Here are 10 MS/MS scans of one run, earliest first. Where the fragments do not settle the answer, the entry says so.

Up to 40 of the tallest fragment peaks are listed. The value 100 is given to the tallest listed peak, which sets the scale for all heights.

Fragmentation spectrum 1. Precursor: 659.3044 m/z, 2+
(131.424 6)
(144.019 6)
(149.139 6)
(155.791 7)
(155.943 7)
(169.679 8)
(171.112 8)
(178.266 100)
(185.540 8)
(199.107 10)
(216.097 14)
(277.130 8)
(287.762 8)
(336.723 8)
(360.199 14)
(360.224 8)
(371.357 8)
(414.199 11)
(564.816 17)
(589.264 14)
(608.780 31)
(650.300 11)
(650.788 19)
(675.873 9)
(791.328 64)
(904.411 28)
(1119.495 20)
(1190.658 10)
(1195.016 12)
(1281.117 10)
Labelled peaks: 360.199 = y3 +GRQ, 589.264 = y5 +NN[Deamidated], 791.328 = y7 +SD, 904.411 = y8 +L, 1119.495 = y10 +SQ, 608.780 = y11^2+ +P, 199.107 = b2 +TP, 414.199 = b4 +SQ, 171.112 = a2, 650.300 = precursor-H2O^2+, 650.788 = precursor-NH3^2+, 216.097 = SQ internal
Leading candidate: TPSQLSDNN[Deamidated]GRQ
Conf.: 95%
Runners-up: -
Modified residues: deamidation on N9
Chemical formula: C51H84N18O23
Mass error: -1.1 ppm
Matched intensity: 50%
Cleavages seen: 6 of 11
Neutral mass: 1316.594 Da

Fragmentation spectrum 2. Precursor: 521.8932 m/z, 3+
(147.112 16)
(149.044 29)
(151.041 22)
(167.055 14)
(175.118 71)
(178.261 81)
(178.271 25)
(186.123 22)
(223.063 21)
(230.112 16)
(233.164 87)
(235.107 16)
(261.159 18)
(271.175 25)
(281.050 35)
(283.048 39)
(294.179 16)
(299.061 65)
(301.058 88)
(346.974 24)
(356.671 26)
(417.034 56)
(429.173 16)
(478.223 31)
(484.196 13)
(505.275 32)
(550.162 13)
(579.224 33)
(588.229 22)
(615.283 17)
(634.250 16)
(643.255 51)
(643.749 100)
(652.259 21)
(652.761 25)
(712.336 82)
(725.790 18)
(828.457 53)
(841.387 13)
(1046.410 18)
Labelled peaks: 175.118 = y1 +R, 478.223 = y4 +STD, 615.283 = y5 +H, 712.336 = y6 +P, 356.671 = y6^2+, 1046.410 = y8 +C[Propionamide]C[Carbamidomethyl], 588.229 = y9^2+ +E, 652.259 = y10^2+ +Q, 725.790 = y11^2+ +F, 484.196 = y11^3+, 261.159 = b2 +LF, 579.224 = y9-H2O^2+, 643.255 = y10-H2O^2+, 643.749 = y10-NH3^2+, 233.164 = a2, 652.761 = y10^2+ iso1
Leading candidate: LFQEC[Propionamide]C[Carbamidomethyl]PHSTDR
Conf.: 90%
Runners-up: -
Modified residues: propionamide on C5 and carbamidomethylation on C6
Chemical formula: C64H98N20O22S2
Mass error: -1.8 ppm
Matched intensity: 46%
Cleavages seen: 8 of 11
Neutral mass: 1562.658 Da

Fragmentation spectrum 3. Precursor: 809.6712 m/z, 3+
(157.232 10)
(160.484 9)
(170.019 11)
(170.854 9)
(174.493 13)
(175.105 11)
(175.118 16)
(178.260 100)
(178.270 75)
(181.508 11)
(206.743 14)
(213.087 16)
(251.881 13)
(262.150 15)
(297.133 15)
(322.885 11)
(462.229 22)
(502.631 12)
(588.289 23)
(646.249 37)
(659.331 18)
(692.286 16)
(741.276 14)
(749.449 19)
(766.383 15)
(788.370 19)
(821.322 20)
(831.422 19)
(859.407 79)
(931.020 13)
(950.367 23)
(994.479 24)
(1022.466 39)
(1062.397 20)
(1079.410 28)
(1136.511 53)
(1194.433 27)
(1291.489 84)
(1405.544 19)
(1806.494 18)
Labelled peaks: 175.118 = y1 +R, 262.150 = y2 +S, 462.229 = y4 +AE, 692.286 = y6 +DD, 821.322 = y7 +E, 950.367 = y8 +E, 1079.410 = y9 +E, 1194.433 = y10 +D, 1291.489 = y11 +P, 646.249 = y11^2+, 588.289 = b5, 659.331 = b6 +A, 788.370 = b7 +E, 859.407 = b8 +A, 1022.466 = b9 +Y, 1136.511 = b10 +N, 994.479 = a9, 213.087 = PD internal
Leading candidate: R[Methyl]ASVC[Carbamidomethyl]AEAYNPDEEEDDAESR
Conf.: 85%
Runners-up: -
Modified residues: methylation on R1 and carbamidomethylation on C5
Chemical formula: C96H147N29O43S
Mass error: -0.4 ppm
Matched intensity: 55%
Cleavages seen: 14 of 20
Neutral mass: 2425.992 Da

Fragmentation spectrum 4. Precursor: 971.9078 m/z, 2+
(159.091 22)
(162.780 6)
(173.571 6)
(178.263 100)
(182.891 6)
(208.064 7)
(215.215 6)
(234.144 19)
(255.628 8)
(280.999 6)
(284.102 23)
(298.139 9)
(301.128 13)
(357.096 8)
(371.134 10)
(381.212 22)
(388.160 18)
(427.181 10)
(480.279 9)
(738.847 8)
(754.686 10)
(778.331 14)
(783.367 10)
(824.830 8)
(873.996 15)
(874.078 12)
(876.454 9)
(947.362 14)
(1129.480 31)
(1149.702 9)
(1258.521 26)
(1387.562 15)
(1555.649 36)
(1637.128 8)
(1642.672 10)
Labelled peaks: 234.144 = y2 +SK, 381.212 = y3 +F, 480.279 = y4 +V, 783.367 = y6 +C[Carbamidomethyl]E[Methyl], 1129.480 = y10, 1258.521 = y11 +E, 1387.562 = y12 +E, 1555.649 = y14 +PA, 778.331 = y14^2+, 1642.672 = y15 +S, 301.128 = b2 +WN, 388.160 = b3 +S, 284.102 = b2-NH3, 371.134 = b3-NH3, 298.139 = PAE internal, 427.181 = PAEE internal, 159.091 = immonium W
Leading candidate: WNSPAEEGSSDC[Carbamidomethyl]E[Methyl]VFSK
Conf.: 85%
Runners-up: -
Modified residues: carbamidomethylation on C12 and methylation on E13
Chemical formula: C82H119N21O32S
Mass error: -2.1 ppm
Matched intensity: 55%
Cleavages seen: 9 of 16
Neutral mass: 1941.801 Da

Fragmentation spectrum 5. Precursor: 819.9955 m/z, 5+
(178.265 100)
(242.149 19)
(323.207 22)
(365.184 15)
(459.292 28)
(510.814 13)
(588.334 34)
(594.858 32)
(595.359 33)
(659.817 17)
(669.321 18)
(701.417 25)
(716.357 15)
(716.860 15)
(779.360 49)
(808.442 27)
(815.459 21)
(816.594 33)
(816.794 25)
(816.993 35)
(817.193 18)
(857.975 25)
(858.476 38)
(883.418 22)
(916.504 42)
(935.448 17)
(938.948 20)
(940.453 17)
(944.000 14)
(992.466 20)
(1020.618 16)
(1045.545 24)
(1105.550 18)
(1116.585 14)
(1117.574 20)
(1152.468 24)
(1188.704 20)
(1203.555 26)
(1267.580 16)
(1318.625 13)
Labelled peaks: 365.184 = y3 +MSK, 779.360 = y7, 1152.468 = y10 +DEE, 1203.555 = y21^2+, 1267.580 = y22^2+ +Q, 1318.625 = b13-H2O, 659.817 = b13-H2O^2+, 716.357 = b14-H2O^2+, 816.594 = precursor-NH3^5+, 242.149 = AGI internal, 323.207 = KPP internal, 716.860 = b14-H2O^2+ iso1, 816.794 = precursor-NH3^5+ iso1, 816.993 = precursor-NH3^5+ iso2, 817.193 = precursor-NH3^5+ iso3
Leading candidate: ESKPPKPADEEAGIIQTSTEHILSEQKDEEPTTDMSK
Conf.: 40%
Runners-up: -
Neutral mass: 4094.941 Da

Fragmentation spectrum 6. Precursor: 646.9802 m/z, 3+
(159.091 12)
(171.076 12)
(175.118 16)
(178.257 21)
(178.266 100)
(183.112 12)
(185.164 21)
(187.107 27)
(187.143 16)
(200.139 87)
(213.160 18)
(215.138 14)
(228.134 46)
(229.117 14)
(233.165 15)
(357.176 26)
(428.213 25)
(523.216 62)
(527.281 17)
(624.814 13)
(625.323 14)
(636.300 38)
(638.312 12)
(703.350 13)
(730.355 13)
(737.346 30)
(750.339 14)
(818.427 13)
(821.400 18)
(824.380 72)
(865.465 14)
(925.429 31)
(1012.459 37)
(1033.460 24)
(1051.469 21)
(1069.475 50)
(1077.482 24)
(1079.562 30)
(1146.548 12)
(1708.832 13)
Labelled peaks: -
Leading candidate: unknown
Neutral mass: 1937.919 Da

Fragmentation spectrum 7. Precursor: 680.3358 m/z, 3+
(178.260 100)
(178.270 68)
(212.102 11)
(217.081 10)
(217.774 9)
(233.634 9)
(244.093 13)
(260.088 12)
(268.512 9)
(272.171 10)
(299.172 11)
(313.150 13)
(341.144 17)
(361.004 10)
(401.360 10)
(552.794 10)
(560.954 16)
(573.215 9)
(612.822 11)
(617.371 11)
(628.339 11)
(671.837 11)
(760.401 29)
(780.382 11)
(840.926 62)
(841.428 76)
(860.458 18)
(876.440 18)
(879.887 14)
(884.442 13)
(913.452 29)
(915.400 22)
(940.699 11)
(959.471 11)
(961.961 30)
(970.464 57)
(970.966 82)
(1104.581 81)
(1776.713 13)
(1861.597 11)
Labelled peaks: 272.171 = y2 +PR, 617.371 = y5 +VVF, 860.458 = y8 +AGD, 1104.581 = y10 +PF, 552.794 = y10^2+, 840.926 = y15^2+, 884.442 = y16^2+ +S, 970.464 = y18^2+ +N[Deamidated]G, 341.144 = b4-H2O, 244.093 = AGD internal, 260.088 = N[Deamidated]GS internal, 841.428 = y15^2+ iso1, 970.966 = y18^2+ iso1
Leading candidate: VN[Deamidated]GSPIDNHPFAGDVVFPR
Conf.: 90%
Runners-up: -
Modified residues: deamidation on N2
Chemical formula: C92H135N25O28
Mass error: -2.6 ppm
Matched intensity: 47%
Cleavages seen: 7 of 18
Neutral mass: 2037.986 Da

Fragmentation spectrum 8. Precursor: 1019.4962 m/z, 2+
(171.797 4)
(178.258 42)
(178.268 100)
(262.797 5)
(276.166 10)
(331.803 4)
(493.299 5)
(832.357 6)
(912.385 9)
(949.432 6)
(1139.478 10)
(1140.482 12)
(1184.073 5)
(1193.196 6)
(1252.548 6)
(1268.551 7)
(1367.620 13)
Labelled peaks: -
Leading candidate: unknown
Neutral mass: 2036.978 Da

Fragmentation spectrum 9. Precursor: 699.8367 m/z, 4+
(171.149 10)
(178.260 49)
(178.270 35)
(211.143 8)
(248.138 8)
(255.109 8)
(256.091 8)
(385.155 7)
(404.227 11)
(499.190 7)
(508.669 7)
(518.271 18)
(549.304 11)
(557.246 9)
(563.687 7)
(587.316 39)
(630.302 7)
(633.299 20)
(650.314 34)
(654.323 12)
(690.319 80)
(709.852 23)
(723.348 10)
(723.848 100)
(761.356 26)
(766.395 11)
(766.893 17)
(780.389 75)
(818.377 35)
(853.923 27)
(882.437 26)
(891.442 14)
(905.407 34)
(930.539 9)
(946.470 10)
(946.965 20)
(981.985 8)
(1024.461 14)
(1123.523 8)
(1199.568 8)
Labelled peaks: 404.227 = y3 +WAK, 518.271 = y4 +N, 633.299 = y5 +N[Deamidated], 690.319 = y6 +G, 761.356 = y7 +A, 818.377 = y8 +G, 905.407 = y9 +S, 557.246 = b6, 650.314 = b12^2+, 723.848 = b13^2+ +F, 780.389 = b14^2+ +I, 853.923 = b15^2+ +F, 882.437 = b16^2+ +G, 946.470 = b17^2+ +Q, 946.965 = b17^2+ iso1
Leading candidate: SGAFGHLFRPDNFIFGQSGAGN[Deamidated]NWAK
Conf.: 90%
Runners-up: SGAFGHLFRPDNFIFGQSGAGNN[Deamidated]WAK (10%)
Too few site-determining ions to place the modification firmly.
Modified residues: deamidation on N22
Chemical formula: C128H178N36O36
Mass error: -1.0 ppm
Matched intensity: 60%
Cleavages seen: 13 of 25
Neutral mass: 2795.318 Da

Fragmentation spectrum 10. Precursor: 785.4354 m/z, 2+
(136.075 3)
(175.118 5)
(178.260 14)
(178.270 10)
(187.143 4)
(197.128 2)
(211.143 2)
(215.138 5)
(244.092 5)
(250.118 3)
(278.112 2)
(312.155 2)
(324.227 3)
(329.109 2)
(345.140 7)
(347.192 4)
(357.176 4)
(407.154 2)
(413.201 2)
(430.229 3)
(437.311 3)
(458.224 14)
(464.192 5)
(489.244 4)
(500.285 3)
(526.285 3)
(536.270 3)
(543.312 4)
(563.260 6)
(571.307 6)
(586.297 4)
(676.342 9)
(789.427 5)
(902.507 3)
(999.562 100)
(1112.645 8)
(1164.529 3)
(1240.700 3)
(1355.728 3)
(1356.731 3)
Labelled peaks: -
Leading candidate: unknown
Neutral mass: 1568.856 Da

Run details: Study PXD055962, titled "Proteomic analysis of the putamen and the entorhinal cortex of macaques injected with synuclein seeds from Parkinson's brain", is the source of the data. Baboons were injected in the striatum with small or large alpha-synuclein proteopathic seeds purified from Parkinson's disease brains to study prion-like spreading in primates. Proteomics of the putamen (local) and entorhinal cortex (distant) was performed to assess temporal and spatial responses to seed injection. Recorded for this sample: organism: Papio (baboon). Enzyme: trypsin. Run on Orbitrap Fusion Lumos, fragmented with HCD.